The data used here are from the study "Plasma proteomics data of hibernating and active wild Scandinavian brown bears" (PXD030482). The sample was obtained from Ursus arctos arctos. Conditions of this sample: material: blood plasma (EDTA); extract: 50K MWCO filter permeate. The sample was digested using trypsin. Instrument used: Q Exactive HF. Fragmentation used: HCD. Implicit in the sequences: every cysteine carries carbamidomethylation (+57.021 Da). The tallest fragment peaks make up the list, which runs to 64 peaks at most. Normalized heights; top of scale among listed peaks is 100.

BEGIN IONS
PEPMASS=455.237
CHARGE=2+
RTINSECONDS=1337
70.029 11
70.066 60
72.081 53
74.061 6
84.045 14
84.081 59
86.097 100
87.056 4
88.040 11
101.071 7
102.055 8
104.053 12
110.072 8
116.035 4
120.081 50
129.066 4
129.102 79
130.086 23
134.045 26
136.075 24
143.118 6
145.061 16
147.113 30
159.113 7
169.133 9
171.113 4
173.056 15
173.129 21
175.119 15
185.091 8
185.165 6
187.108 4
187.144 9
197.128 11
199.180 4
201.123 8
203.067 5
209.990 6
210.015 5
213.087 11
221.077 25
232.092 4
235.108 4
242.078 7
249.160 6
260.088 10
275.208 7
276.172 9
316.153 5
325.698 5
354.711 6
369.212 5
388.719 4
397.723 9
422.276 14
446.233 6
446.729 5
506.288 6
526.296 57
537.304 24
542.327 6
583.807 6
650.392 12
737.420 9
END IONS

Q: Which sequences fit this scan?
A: DGSLDFKK 0.99

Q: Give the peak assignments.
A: 84.08 [imm(K-17)] | 86.10 [imm(L/I)] | 88.04 [a1] | 120.08 [imm(F)] | 129.10 [y1-18] | 130.09 [y1-17] | 145.06 [a2] | 147.11 [y1] | 173.06 [b2] | 232.09 [a3] | 242.08 [b3-18] | 260.09 [b3] | 275.21 [y2] | 316.15 [int(SLD)] | 325.70 [y5^2] | 369.21 [y6^2] | 388.72 [y7-18^2] | 397.72 [y7^2] | 422.28 [y3] | 446.23 [prec-18^2] | 446.73 [prec-17^2] | 537.30 [y4] | 650.39 [y5] | 737.42 [y6]

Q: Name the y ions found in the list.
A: y1, y2, y3, y4, y5, y6 and y7.

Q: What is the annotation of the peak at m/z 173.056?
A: The signal at m/z 173.056 corresponds to b2, namely the first 2 residues (DG), charge 1+.

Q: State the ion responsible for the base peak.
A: It is imm(L/I) at m/z 86.097: the immonium ion of leucine or isoleucine.

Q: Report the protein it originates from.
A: Fibrinogen gamma chain (FGG, A0A452RFM3, Ursus americanus), residues 225 to 232 (other genes whose proteins hold it: 1).